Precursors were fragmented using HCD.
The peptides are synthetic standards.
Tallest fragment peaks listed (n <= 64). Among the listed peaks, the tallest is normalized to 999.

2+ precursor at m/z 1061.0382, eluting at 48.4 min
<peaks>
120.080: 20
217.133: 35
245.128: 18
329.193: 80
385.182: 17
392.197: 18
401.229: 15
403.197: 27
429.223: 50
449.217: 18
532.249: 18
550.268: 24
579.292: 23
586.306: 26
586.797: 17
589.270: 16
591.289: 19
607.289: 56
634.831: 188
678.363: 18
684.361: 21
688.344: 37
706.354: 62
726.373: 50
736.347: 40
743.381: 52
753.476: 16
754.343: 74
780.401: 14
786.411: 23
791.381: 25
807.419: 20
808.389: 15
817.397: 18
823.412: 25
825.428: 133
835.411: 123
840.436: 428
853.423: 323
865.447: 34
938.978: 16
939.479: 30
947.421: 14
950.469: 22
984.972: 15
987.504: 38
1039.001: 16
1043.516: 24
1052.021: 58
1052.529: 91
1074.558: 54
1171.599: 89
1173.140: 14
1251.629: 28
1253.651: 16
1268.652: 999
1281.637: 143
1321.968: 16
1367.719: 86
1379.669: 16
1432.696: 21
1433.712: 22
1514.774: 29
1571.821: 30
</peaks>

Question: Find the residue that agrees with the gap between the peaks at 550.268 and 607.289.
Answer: The gap amounts to 57.021; the matching residue is glycine (G) at residue mass 57.021.

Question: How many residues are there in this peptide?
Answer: Length: 20 residues.

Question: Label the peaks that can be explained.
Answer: y_3 (329.193) | y_7 (743.381) | y_8 (840.436) | y_10 (1074.558) | y_11 (1171.599) | y_11 2+ (586.306) | y_12 (1268.652) | y_12 2+ (634.831) | y_13 (1367.719) | y_13 2+ (684.361) | y_14 (1514.774) | y_15 (1571.821) | y_15 2+ (786.411) | y_17 2+ (865.447) | y_18 2+ (938.978) | y_19 2+ (987.504) | b_2 (245.128) | b_3 (392.197) | b_4 (449.217) | b_5 (550.268) | b_6 (607.289) | b_7 (754.343) | b_8 (853.423) | b_9 (950.469) | b_12 (1281.637) | y_8-NH3 (823.412) | y_12-NH3 (1251.629) | b_5-H2O (532.249) | b_6-H2O (589.270) | b_7-H2O (736.347) | b_8-H2O (835.411) | a_2 (217.133) | a_6 (579.292) | a_8 (825.428) | a_12 (1253.651) | precursor-H2O 2+ (1052.021) | precursor-NH3 2+ (1052.529) | internal PFGT (403.197) | internal PPPH (429.223) | imm F (120.080) | y_18 2+ 13C (939.479)

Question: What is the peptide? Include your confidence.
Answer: FPFGTGFVPPPHPPPYGPGR, 0.99

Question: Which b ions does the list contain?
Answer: b2, b3, b4, b5, b6, b7, b8, b9 and b12.

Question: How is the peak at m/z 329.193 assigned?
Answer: The ion y_3 accounts for m/z 329.193: the last 3 residues (PGR), charge 1+.

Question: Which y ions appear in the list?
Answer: y3, y7, y8, y10, y11, y12, y13, y14, y15, y17, y18 and y19.

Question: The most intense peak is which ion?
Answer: The annotation at m/z 1268.652 is y_12, which stands for the last 12 residues (PPPHPPPYGPGR), charge 1+.